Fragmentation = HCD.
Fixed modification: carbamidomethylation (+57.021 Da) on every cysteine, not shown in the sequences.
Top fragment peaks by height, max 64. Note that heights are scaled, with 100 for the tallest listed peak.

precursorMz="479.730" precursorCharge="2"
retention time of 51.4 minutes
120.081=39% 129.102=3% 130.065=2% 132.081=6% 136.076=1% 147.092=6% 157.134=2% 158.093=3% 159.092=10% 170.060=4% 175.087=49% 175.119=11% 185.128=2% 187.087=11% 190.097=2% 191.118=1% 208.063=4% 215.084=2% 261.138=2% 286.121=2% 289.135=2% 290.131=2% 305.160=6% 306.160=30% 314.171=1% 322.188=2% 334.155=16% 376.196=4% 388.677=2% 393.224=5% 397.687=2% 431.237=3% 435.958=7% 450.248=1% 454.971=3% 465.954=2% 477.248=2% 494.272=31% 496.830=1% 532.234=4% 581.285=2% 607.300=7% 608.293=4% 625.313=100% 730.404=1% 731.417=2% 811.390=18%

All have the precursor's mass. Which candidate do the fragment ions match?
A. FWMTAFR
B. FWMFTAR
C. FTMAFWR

Select A (FWMTAFR). How many b and y ions match? 7 for A, 5 for B and 2 for C.

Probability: 90%
Labelled peaks: F immonium 120.081; y1-NH3 158.093; W immonium 159.092; y1 175.119; y2-NH3 305.160; a2 306.160; y2 322.188; b2 334.155; y3-NH3 376.196; y3 393.224; y6-NH3(2+) 397.687; y4-NH3 477.248; y4 494.272; y5-H2O 607.300; y5 625.313; y6 811.390